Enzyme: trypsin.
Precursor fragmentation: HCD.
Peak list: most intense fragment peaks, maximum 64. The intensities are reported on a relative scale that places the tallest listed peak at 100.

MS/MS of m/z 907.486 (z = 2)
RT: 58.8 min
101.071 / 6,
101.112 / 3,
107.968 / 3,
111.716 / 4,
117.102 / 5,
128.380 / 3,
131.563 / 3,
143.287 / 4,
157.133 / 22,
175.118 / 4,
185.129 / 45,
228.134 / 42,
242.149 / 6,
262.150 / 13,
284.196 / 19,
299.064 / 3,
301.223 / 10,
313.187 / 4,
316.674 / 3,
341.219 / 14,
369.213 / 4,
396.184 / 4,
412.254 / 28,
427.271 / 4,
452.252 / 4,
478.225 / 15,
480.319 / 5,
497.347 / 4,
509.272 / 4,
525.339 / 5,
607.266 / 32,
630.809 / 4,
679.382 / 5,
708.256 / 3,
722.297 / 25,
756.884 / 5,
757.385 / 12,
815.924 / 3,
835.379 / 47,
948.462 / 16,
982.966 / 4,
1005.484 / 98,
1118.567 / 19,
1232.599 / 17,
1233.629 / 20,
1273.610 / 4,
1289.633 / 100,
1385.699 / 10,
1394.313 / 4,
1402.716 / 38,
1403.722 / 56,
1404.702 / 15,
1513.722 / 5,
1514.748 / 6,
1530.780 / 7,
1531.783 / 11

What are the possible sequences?
AIVQLGNLGIIDESESR
Estimated probability: 0.99
Also possible: none

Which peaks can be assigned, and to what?
175.118	y1
262.150	y2
478.225	y4
607.266	y5
722.297	y6
835.379	y7
948.462	y8
1005.484	y9
1118.567	y10
1232.599	y11
1289.633	y12
1402.716	y13
1530.780	y14
185.129	b2
284.196	b3
412.254	b4
525.339	b5
1385.699	y13-NH3
756.884	y14-H2O^2
679.382	b7-NH3
157.133	a2
497.347	a5
228.134	VQ internal
242.149	QL internal
341.219	IVQ internal
101.071	imm. Q
1403.722	y13 13C
1531.783	y14 13C

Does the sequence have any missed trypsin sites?
None.